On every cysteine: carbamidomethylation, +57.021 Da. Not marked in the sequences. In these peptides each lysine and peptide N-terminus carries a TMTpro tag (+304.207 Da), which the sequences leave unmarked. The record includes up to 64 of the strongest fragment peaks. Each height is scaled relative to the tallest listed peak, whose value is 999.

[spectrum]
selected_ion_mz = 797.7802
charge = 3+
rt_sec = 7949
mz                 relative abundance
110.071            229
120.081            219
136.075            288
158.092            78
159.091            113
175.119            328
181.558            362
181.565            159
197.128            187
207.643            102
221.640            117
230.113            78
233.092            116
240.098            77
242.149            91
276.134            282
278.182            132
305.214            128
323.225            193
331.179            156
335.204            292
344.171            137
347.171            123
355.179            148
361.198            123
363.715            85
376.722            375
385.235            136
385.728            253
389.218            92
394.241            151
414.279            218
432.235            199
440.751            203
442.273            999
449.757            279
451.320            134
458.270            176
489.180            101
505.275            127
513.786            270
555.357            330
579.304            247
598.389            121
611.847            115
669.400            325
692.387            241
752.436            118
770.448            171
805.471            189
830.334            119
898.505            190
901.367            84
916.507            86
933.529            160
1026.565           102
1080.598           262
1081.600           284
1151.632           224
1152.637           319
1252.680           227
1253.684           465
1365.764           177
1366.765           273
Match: HLNTQQLTAFQLLFAWR 99%
Molecular formula: C106[13C]7H172N28[15N]2O27
Calculated monoisotopic mass: 2390.3184 Da
Backbone bonds with an ion: 16 of 16
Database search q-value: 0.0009
Source protein: Exosome complex component 10 (EXOSC10, Q01780)
Residues: 501-517
Observed mass: 2390.319 Da
Order not shown by the fragments: none
Fragment matches:
110.07 immonium H
120.08 immonium F
158.09 y1-NH3
159.09 immonium W
175.12 y1
221.64 b1++
230.11 internal TQ
242.15 internal QL
276.13 internal FQ
278.18 b2++
305.21 cleaved tag
335.20 b3++
344.17 y2-NH3
347.17 internal AFQ
361.20 y2
376.72 b4-H2O++
385.73 b4++
389.22 internal FQL
414.28 a1
432.24 y3
440.75 b5-H2O++
442.27 b1
449.76 b5++
505.28 b6-NH3++
513.79 b6++
555.36 b2
579.30 y4
611.85 b8-H2O++
669.40 b3
692.39 y5
752.44 b4-H2O
770.45 b4
805.47 y6
898.51 b5
916.51 y7-NH3
933.53 y7
1026.57 b6
1080.60 y8
1081.60 y8 isotope
1151.63 y9
1152.64 y9 isotope
1252.68 y10
1365.76 y11
1366.77 y11 isotope

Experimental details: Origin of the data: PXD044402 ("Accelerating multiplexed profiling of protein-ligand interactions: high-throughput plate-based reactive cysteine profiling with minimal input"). The biological source of the sample is Homo sapiens. HEK293T lysate (10–20 µg) treated with compounds (50 µM, 1 h), DBIA probe labelling, SP3 one-pot digestion (Lys-C/trypsin), TMT 18-plex labelling, streptavidin enrichment of probe-labelled cysteine peptides, fractionation, Orbitrap Eclipse LC-MS/MS. The sample: strain: HEK293T; material: cell lysate; extract: DBIA-labelled cysteine peptides, streptavidin enrichment. The peptides come from proteins digested with trypsin. Instrument: Orbitrap Eclipse; fragmentation: HCD.